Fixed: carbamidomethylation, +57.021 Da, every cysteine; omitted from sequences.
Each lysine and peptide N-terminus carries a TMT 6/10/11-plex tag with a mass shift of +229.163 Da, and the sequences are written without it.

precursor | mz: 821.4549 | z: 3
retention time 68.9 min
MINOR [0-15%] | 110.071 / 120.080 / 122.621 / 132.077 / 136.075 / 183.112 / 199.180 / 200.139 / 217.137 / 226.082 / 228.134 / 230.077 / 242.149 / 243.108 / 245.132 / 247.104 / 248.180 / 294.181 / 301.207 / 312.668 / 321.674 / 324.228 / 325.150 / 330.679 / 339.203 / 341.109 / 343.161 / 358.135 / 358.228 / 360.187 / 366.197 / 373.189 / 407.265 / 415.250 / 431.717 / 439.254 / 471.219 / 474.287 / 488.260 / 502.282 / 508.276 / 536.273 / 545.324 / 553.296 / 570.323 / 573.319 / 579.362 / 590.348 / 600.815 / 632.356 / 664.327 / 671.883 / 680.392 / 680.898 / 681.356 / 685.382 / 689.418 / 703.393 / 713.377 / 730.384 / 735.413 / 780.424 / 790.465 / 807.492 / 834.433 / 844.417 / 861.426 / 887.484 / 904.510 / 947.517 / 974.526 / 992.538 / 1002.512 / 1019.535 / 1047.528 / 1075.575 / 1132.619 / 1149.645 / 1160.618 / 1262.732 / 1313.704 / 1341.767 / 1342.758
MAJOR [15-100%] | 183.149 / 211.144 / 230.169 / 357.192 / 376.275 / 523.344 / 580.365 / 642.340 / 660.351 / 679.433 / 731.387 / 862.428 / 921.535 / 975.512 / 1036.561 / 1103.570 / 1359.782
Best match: AGGSASAMLQPLLDNQVGFK
Assignment confidence: 0.99
Also possible: n/a
Error: +1.0 ppm
Explained intensity: 86%
Backbone bonds with an ion: 19 of 19
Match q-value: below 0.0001
From protein: Proteasome subunit beta type-1 (Psmb1, O09061)
Position in protein: 164-183
Taxon: Mus musculus
Order not shown by the fragments: none
Identified fragments: 120.080 (immonium F), 183.149 (PL-28 internal), 200.139 (QV-28 internal), 211.144 (PL internal), 217.137 (ML-28 internal), 228.134 (QV internal), 230.077 (DN internal), 230.169 (whole tag), 242.149 (LQ internal), 243.108 (NQ internal), 245.132 (ML internal), 301.207 (b(1)), 324.228 (PLL internal), 339.203 (LQP internal), 343.161 (LDN internal), 358.135 (DNQ internal), 358.228 (b(2)), 373.189 (MLQ internal), 376.275 (y(1)), 415.250 (b(3)), 439.254 (PLLD internal), 471.219 (LDNQ internal), 474.287 (a(4)), 502.282 (b(4)), 523.344 (y(2)), 545.324 (a(5)), 553.296 (PLLDN internal), 573.319 (b(5)), 580.365 (y(3)), 632.356 (a(6)), 642.340 (b(6)-18), 660.351 (b(6)), 671.883 (y(10)-17^2), 679.433 (y(4)), 680.392 (y(10)^2), 680.898 (y(10)^2 M+1), 681.356 (PLLDNQ internal), 703.393 (a(7)), 713.377 (b(7)-18), 731.387 (b(7)), 735.413 (y(11)-18^2), 790.465 (y(5)-17), 807.492 (y(5)), 834.433 (a(8)), 844.417 (b(8)-18), 862.428 (b(8)), 904.510 (y(6)-17), 921.535 (y(6)), 947.517 (a(9)), 975.512 (b(9)), 1019.535 (y(7)-17), 1036.561 (y(7)), 1075.575 (a(10)), 1103.570 (b(10)), 1132.619 (y(8)-17), 1149.645 (y(8)), 1262.732 (y(9)), 1313.704 (b(12)), 1341.767 (y(10)-18), 1342.758 (y(10)-17), 1359.782 (y(10))

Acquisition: The sample was sourced from Mus musculus. Sample conditions: strain: C57BL/6N; sex: male and female mixed in TMT set. Digest: trypsin. Acquired on Orbitrap Exploris 240 with HCD.